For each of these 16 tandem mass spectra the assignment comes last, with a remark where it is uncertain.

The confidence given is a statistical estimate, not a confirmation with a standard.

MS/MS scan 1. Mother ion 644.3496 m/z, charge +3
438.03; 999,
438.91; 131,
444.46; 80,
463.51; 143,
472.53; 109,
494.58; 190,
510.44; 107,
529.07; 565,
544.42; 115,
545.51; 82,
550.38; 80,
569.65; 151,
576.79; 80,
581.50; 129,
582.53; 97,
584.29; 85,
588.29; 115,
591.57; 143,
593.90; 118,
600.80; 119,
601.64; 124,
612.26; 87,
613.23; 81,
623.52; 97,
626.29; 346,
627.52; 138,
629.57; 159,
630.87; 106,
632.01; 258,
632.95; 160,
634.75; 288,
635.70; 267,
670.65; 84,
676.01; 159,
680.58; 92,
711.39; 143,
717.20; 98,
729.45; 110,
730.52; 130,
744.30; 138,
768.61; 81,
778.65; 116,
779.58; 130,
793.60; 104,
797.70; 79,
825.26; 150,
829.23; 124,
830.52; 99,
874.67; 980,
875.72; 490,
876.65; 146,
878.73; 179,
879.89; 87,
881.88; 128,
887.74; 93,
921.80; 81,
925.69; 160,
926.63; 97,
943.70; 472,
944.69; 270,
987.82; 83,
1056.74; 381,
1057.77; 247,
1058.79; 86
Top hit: VAAGESLDSILPDAFAVVR with an M+1 precursor
Certainty: fairly confident, 90%
Modified residues: none
Chemical formula: C86H140N22O28
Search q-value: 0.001
Taxon: Selaginella moellendorffii
Precursor neutral mass: 1930.027 Da (M+1 peak)
Residues the ladder does not order: V1-S9, P12-A14
Labelled peaks: 438.03 -> y8^2, 444.46 -> y4, 472.53 -> b10^2, 494.58 -> y9^2, 529.07 -> b11^2, 591.57 -> y5, 626.29 -> b13-18^2, 670.65 -> b14^2, 744.30 -> b15^2, 779.58 -> b16^2, 829.23 -> b17^2, 830.52 -> b9, 874.67 -> y8, 875.72 -> y8 isotope, 878.73 -> b18^2, 943.70 -> b10, 944.69 -> b10 isotope, 987.82 -> y9, 1056.74 -> b11, 1057.77 -> b11 isotope

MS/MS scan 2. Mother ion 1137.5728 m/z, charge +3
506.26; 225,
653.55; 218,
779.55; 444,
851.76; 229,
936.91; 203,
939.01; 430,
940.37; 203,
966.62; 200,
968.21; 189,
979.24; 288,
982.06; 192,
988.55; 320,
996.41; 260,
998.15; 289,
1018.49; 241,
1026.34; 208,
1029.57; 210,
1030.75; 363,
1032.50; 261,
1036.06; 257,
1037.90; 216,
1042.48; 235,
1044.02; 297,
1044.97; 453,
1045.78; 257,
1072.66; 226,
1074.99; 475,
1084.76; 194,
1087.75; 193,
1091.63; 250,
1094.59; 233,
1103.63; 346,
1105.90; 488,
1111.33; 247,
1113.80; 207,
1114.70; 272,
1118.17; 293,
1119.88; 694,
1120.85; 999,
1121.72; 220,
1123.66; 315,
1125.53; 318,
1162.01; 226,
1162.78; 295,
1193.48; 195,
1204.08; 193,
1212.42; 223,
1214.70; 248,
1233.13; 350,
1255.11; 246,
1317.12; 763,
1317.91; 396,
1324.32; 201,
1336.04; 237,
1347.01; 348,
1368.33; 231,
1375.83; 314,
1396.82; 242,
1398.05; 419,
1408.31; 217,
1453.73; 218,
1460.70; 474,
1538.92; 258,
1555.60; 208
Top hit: no peptide assigned
Precursor neutral mass: 3409.697 Da

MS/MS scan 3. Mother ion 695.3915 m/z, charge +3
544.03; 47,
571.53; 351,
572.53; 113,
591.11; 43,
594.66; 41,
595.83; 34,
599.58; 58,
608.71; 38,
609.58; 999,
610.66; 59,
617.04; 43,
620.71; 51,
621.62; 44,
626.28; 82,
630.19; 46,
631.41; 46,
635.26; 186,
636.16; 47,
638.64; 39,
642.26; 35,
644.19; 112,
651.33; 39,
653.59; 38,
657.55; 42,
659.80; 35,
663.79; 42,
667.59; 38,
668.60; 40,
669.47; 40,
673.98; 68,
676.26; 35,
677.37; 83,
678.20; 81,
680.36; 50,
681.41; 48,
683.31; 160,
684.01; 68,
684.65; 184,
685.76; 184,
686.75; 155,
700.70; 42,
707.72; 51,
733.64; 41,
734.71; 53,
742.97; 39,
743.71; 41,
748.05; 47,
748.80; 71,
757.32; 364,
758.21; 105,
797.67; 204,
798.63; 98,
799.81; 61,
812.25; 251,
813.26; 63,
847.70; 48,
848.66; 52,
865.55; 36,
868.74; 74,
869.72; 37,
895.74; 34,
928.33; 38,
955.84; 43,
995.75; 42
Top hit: TLLHSFGVVSSSAIIPGEIR with an M+1 precursor
Certainty: doubtful, 25%
Precursor neutral mass: 2083.153 Da (M+1 peak)
Labelled peaks: 571.53 -> y5, 572.53 -> y5 isotope, 635.26 -> b13-18^2, 644.19 -> b13^2, 684.65 -> y6, 757.32 -> b15^2, 797.67 -> y7, 798.63 -> y7 isotope, 868.74 -> y8, 869.72 -> y8 isotope

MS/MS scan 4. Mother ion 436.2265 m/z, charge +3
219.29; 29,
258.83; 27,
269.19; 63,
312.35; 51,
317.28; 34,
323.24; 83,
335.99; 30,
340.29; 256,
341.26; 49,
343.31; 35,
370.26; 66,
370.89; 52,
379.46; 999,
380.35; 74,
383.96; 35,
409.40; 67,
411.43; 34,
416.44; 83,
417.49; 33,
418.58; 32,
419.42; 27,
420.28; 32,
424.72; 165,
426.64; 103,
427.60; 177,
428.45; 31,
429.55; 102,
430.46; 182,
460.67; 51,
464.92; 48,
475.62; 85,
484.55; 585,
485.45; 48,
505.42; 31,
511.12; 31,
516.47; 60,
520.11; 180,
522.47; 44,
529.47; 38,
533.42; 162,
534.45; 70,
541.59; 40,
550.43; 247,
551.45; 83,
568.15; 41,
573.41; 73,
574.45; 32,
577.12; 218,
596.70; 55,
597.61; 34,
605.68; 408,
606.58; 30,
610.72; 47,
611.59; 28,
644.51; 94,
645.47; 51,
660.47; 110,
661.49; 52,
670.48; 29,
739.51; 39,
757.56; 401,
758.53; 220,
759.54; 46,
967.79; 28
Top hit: PGNAPLPSGHGFR
Certainty: confident, 99%
Modified residues: none
Chemical formula: C58H87N19O16
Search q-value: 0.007
Precursor neutral mass: 1305.658 Da
Residues the ladder does not order: P5-L6, G11-R13
Labelled peaks: 269.19 -> b3, 323.24 -> b4-17, 340.29 -> b4, 379.46 -> y7^2 or y3, 420.28 -> b5-17, 430.46 -> parent-18^3, 464.92 -> b10^2, 475.62 -> y9-18^2, 484.55 -> y9^2, 516.47 -> y4, 520.11 -> y10^2, 533.42 -> b6-17, 534.45 -> b6-17 isotope, 550.43 -> b6, 551.45 -> b6 isotope, 573.41 -> y5, 574.45 -> y5 isotope, 577.12 -> y11^2, 605.68 -> y12^2, 660.47 -> y6, 661.49 -> y6 isotope, 739.51 -> y7-18, 757.56 -> y7, 758.53 -> y7 isotope

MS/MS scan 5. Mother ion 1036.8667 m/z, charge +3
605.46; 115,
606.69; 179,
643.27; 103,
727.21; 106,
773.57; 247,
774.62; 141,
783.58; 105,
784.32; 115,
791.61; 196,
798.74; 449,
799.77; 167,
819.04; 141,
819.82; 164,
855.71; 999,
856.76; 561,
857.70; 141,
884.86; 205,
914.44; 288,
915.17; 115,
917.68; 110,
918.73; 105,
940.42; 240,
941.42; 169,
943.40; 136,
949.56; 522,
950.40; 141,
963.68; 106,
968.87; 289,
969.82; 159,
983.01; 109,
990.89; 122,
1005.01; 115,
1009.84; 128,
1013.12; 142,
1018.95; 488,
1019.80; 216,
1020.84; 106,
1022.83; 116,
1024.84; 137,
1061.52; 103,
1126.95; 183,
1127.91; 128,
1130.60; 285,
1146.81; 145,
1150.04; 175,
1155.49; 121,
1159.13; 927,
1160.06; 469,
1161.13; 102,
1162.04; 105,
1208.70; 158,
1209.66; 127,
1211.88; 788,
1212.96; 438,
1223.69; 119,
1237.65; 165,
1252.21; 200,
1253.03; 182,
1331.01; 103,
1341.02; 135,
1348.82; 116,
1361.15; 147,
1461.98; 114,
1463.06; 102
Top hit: DIVQSHLFQ(deam)TIGLLAMEPPVSLEGEDIR
Certainty: doubtful, 20%
Runners-up: DIVQ(deam)SHLFQTIGLLAMEPPVSLEGEDIR [doubtful, 15%]
The peaks do not settle the modification site.
Precursor neutral mass: 3107.578 Da
Labelled peaks, taking the likeliest candidate: 784.32 -> b14^2, 884.86 -> y16^2 or b16^2, 940.42 -> b8, 941.42 -> b8 isotope, 949.56 -> b17^2, 1211.88 -> y11, 1212.96 -> y11 isotope

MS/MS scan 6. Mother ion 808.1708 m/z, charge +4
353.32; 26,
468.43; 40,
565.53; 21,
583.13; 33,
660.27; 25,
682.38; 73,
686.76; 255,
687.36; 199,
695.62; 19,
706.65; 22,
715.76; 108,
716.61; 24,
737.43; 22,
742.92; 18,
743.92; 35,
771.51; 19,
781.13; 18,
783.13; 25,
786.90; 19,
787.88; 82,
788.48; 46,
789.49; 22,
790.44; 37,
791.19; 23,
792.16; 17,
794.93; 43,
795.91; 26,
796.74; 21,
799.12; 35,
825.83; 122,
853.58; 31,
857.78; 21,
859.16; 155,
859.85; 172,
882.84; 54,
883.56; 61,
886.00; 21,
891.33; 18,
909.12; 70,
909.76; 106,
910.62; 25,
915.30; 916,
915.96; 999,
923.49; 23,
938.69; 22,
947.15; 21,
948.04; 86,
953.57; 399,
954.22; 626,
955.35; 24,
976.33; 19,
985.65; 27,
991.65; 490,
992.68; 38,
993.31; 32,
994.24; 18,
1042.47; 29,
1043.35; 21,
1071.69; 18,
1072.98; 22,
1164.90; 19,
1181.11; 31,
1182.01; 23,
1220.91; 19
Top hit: not identified
Precursor neutral mass: 3228.654 Da

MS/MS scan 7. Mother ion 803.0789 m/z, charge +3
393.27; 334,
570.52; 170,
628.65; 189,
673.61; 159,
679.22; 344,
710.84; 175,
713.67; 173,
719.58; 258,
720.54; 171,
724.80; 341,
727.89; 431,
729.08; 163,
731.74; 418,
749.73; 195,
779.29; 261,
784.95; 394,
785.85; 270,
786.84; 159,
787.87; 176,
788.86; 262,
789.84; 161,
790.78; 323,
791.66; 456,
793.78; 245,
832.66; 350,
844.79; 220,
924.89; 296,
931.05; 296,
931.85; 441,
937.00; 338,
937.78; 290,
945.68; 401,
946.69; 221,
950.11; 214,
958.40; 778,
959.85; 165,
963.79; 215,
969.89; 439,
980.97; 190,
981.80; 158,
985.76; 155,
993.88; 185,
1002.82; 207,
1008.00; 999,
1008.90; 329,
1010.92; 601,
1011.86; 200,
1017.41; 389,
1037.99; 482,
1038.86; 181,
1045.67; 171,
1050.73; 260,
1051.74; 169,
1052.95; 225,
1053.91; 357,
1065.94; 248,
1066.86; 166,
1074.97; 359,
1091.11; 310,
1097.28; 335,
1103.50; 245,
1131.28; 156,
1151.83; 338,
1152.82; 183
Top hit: QIQSLNFNPGGVTSMLQVVDMK with an M+1 precursor
Certainty: leaning, 65%
Runners-up: QIQSLNFN(deam)PGGVTSMLQVVDMK [doubtful, 15%]
The 1 Da shift has two readings: isotope or deamidation.
Precursor neutral mass: 2406.215 Da (M+1 peak)
Labelled peaks, taking the likeliest candidate: 393.27 -> y3, 570.52 -> b5, 628.65 -> b12^2, 679.22 -> b13^2, 713.67 -> b14-18^2, 719.58 -> y6, 731.74 -> y14^2, 788.86 -> y15^2, 832.66 -> y7, 844.79 -> b16^2, 945.68 -> b8, 946.69 -> b8 isotope, 958.40 -> b18^2, 963.79 -> y8, 1008.00 -> b19^2, 1050.73 -> y9, 1051.74 -> y9 isotope, 1151.83 -> y10, 1152.82 -> y10 isotope

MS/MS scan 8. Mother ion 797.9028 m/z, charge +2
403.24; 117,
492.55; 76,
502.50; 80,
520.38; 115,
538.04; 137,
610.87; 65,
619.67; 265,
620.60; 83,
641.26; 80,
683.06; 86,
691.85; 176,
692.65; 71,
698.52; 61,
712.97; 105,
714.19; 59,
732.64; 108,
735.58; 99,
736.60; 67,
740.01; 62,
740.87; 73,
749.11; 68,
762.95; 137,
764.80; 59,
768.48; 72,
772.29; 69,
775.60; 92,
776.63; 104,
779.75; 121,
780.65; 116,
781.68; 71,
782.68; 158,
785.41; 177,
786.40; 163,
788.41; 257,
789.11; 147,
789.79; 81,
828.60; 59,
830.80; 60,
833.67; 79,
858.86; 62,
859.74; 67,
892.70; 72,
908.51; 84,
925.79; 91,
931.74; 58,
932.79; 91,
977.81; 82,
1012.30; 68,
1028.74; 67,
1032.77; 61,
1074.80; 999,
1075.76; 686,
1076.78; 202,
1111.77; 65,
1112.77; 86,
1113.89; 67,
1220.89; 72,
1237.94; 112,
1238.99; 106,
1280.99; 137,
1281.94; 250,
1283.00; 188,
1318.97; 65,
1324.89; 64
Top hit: LGVSYPELTEMQAR with an M+1 precursor
Certainty: confident, 99%
Modified residues: none
Chemical formula: C69H112N18O23S
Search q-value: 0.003
Precursor neutral mass: 1593.791 Da (M+1 peak)
Residues the ladder does not order: L1-V3, E7-L8, T9-M11, Q12-R14
Labelled peaks: 492.55 -> a5, 502.50 -> b5-18, 520.38 -> b5, 538.04 -> y9^2, 619.67 -> y10^2, 735.58 -> y6, 788.41 -> parent-18^2, 859.74 -> b8, 977.81 -> y8, 1074.80 -> y9, 1075.76 -> y9 isotope, 1220.89 -> b11, 1237.94 -> y10, 1238.99 -> y10 isotope, 1324.89 -> y11

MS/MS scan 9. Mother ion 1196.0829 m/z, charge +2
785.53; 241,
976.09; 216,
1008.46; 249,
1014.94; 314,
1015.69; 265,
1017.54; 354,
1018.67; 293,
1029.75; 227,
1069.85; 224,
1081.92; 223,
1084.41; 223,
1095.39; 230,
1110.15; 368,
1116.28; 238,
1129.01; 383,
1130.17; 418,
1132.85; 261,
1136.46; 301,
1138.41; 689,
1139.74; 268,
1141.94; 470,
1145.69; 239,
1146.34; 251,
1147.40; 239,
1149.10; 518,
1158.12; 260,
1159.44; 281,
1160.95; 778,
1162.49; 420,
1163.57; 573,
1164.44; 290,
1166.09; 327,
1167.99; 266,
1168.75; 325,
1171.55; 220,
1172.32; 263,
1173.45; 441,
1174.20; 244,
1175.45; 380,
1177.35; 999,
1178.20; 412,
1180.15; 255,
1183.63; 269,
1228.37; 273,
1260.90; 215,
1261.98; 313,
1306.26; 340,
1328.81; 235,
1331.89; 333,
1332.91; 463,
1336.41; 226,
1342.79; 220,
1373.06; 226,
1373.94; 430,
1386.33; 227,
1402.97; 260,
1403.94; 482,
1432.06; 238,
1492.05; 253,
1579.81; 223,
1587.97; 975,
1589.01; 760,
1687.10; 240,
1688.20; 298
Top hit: KLDEAFVGGAAAQDNDLEELER with an M+1 precursor
Certainty: leaning, 75%
Precursor neutral mass: 2390.151 Da (M+1 peak)
Labelled peaks: 785.53 -> b7-18, 1017.54 -> y8, 1018.67 -> y8 isotope, 1132.85 -> y9, 1260.90 -> y10, 1331.89 -> y11, 1373.94 -> b14, 1402.97 -> y12, 1587.97 -> y15, 1589.01 -> y15 isotope, 1687.10 -> y16

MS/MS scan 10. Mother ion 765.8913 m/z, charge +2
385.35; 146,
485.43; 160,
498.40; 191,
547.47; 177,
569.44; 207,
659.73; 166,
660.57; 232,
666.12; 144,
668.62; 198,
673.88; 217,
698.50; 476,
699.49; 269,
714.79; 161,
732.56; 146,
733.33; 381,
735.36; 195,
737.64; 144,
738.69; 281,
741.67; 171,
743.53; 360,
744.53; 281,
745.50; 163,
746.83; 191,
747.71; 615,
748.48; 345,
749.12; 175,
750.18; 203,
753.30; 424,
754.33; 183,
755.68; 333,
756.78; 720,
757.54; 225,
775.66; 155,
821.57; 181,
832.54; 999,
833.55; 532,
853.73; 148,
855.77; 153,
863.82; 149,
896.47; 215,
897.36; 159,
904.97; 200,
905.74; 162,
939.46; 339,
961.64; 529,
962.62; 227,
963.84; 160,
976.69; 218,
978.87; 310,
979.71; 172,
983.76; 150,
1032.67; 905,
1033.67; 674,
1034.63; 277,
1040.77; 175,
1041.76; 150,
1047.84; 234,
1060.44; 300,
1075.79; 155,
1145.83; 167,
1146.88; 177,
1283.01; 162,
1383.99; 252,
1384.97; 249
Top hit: ALEAIAEGDLDEGVK with an M+1 precursor
Certainty: confident, 99%
Modified residues: none
Chemical formula: C65H108N16O26
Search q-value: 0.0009
Taxon: Selaginella moellendorffii
Precursor neutral mass: 1529.768 Da (M+1 peak)
Residues the ladder does not order: A1-A4, D11-K15
Labelled peaks: 385.35 -> b4, 498.40 -> b5, 547.47 -> y5, 569.44 -> b6, 660.57 -> y6, 698.50 -> b7, 699.49 -> b7 isotope, 737.64 -> b8-18, 755.68 -> b8, 756.78 -> parent-18^2, 775.66 -> y7, 832.54 -> y8, 833.55 -> y8 isotope, 961.64 -> y9, 962.62 -> y9 isotope, 983.76 -> b10, 1032.67 -> y10, 1033.67 -> y10 isotope, 1145.83 -> y11

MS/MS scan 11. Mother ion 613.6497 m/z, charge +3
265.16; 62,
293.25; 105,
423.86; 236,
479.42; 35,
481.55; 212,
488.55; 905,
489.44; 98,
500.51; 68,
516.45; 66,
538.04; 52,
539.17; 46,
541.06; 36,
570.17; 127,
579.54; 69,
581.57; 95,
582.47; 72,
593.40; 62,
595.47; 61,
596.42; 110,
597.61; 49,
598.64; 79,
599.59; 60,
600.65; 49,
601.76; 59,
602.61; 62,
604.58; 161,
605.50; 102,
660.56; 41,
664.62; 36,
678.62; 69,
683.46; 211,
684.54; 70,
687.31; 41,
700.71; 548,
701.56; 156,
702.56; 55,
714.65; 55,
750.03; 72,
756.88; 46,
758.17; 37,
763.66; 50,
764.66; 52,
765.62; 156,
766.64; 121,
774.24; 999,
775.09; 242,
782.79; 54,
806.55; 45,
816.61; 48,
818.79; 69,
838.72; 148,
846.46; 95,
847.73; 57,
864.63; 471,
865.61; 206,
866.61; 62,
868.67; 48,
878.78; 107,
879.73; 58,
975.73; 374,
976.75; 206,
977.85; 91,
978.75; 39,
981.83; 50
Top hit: HSEFISYPISVW(kyn)IEK
Certainty: fairly confident, 85%
Modified residues: oxidation to kynurenine on W12
Chemical formula: C87H127N19O25
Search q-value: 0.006
Precursor neutral mass: 1837.927 Da
Residues the ladder does not order: H1-S6, W12-I13, E14-K15
Labelled peaks: 423.86 -> b7-18^2, 481.55 -> b8^2, 488.55 -> y8^2, 538.04 -> b9^2, 570.17 -> y9^2, 579.54 -> y4, 581.57 -> b10^2, 596.42 -> b5-18, 597.61 -> b5-18 isotope, 604.58 -> y10-18^2, 660.56 -> y5-18, 678.62 -> y5, 683.46 -> b6-18, 684.54 -> b6-18 isotope, 765.62 -> y6, 782.79 -> b13^2, 864.63 -> b7, 865.61 -> b7 isotope, 878.78 -> y7, 879.73 -> y7 isotope, 975.73 -> y8, 976.75 -> y8 isotope

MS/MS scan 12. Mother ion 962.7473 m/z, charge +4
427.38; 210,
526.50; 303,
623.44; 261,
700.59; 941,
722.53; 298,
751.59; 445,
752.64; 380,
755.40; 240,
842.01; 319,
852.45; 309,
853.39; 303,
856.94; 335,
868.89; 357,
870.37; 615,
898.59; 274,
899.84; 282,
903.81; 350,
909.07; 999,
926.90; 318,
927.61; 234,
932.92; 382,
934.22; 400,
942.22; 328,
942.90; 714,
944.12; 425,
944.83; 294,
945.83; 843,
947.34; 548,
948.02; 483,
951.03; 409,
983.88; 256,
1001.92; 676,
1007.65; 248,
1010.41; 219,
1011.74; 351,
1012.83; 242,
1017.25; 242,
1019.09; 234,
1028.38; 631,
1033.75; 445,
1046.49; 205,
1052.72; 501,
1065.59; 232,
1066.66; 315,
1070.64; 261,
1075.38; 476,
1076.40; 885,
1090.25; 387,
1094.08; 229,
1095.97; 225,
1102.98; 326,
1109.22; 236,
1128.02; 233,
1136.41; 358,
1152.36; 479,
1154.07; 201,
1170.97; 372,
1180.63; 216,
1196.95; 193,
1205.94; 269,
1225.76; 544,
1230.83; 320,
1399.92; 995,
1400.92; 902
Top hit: EGGLDYLGNPSLVHAQSILAIW(kyn)ASQVILM(ox)GAVEGYR
Certainty: doubtful, 35%
Precursor neutral mass: 3846.960 Da
Labelled peaks: 623.44 -> y5, 751.59 -> y7, 755.40 -> y14^2, 898.59 -> y8, 926.90 -> b18^2, 1075.38 -> b21^2, 1154.07 -> y21-18^2, 1205.94 -> b23^2

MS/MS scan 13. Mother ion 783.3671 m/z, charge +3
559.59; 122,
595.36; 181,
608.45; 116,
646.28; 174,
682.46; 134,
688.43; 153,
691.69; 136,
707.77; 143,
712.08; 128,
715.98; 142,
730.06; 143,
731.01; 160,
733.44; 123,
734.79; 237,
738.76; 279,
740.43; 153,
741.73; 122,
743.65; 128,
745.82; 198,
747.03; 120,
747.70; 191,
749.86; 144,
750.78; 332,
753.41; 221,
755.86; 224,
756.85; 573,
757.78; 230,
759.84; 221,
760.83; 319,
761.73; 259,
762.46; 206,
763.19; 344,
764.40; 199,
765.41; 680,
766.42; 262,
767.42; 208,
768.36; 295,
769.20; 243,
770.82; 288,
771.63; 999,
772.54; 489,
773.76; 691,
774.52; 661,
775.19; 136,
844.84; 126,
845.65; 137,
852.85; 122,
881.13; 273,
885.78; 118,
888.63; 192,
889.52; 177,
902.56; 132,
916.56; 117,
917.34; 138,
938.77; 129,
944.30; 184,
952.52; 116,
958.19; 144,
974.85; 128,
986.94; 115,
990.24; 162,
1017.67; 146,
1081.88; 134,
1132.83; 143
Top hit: AIKEELGDNDEDEDDVVALEK with an M+2 precursor
Certainty: fairly confident, 95%
Runners-up: AIKEELGDN(deam)DEDEDDVVALEK with an M+1 precursor [doubtful, 5%]
The 1 Da shift has two readings: isotope or deamidation.
Modified residues: none
Chemical formula: C97H156N24O43
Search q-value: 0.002
Precursor neutral mass: 2347.079 Da (M+2 peak)
Residues the ladder does not order: A1-D8, N9-E13, V16-K21
Labelled peaks, taking the likeliest candidate: 730.06 -> b13^2, 745.82 -> y13^2, 844.84 -> b15^2, 888.63 -> y16^2 or y8, 1017.67 -> y18^2 or y9

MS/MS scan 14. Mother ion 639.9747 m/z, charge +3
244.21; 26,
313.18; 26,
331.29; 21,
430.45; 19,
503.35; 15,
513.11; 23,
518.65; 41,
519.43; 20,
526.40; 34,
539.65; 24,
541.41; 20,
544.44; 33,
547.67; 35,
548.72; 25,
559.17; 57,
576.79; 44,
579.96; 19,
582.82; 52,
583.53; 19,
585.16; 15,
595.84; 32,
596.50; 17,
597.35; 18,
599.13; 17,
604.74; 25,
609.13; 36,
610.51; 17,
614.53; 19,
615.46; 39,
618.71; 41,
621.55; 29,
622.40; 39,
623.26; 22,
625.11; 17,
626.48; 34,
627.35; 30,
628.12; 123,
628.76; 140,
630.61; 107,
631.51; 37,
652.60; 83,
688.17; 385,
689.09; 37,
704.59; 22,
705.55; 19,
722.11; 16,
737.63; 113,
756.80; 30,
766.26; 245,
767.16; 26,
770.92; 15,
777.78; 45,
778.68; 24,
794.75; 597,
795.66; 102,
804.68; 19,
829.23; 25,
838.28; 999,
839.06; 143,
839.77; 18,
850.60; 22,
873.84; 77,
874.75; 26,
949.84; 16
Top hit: DGASGGVASVYHIGPQGW(diox)K
Certainty: leaning, 75%
Precursor neutral mass: 1916.902 Da
Labelled peaks: 244.21 -> b3, 313.18 -> b4-18, 331.29 -> b4, 615.46 -> b8, 652.60 -> y11^2, 688.17 -> y12^2, 737.63 -> y13^2, 766.26 -> y14^2, 794.75 -> y15^2, 838.28 -> y16^2

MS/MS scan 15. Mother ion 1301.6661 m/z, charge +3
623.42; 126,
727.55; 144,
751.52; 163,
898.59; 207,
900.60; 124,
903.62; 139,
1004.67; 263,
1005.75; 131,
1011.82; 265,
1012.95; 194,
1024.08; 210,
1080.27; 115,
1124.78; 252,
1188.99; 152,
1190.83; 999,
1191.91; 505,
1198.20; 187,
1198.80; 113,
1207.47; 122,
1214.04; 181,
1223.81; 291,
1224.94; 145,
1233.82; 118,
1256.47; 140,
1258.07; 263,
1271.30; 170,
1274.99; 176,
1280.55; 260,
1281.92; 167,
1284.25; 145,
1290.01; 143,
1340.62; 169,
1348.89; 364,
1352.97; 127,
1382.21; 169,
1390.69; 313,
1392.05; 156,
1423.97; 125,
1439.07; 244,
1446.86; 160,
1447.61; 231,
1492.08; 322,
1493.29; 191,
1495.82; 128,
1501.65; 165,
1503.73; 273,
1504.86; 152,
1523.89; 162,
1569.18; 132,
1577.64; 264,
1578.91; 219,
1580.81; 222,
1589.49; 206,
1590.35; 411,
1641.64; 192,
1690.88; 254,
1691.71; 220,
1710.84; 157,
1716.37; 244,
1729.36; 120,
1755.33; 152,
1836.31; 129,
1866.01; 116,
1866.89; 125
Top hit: EGGLDYLGNPNLVHAQSILAIW(diox)ASQVILM(ox)GAVEGYR
Certainty: doubtful, 30%
Precursor neutral mass: 3901.976 Da
Labelled peaks: 623.42 -> y5, 751.52 -> y7, 898.59 -> y8, 1124.78 -> y10, 1188.99 -> b22-18^2, 1223.81 -> y11, 1224.94 -> y11 isotope, 1390.69 -> b26^2, 1446.86 -> b27^2, 1503.73 -> b28^2, 1755.33 -> b33^2

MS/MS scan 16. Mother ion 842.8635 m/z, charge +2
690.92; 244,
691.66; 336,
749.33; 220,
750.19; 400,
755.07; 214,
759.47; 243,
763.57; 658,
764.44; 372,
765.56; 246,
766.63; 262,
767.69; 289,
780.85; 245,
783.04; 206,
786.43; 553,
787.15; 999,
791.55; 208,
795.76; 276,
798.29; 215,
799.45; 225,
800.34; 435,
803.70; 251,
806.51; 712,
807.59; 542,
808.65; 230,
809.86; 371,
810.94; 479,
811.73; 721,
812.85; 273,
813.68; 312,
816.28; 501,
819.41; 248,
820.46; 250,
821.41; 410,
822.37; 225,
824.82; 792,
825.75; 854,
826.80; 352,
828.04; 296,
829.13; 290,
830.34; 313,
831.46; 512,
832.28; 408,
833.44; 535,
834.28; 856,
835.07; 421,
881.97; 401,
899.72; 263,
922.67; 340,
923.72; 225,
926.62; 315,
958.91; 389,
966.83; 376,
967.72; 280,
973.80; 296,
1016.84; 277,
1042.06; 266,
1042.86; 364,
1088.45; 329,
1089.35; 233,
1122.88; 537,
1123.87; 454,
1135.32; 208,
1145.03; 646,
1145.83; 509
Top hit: no peptide assigned
Precursor neutral mass: 1683.712 Da

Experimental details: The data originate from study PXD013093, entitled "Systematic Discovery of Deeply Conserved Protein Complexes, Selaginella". The material is from Selaginella moellendorffii. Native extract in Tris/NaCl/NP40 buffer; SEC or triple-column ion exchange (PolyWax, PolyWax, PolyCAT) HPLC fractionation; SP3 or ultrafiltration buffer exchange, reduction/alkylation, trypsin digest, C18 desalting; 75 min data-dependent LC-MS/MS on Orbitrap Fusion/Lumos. Protein cleavage by trypsin. The peptides were measured on Orbitrap Fusion Lumos. Fragments were measured at unit resolution, so match them within 0.5 m/z.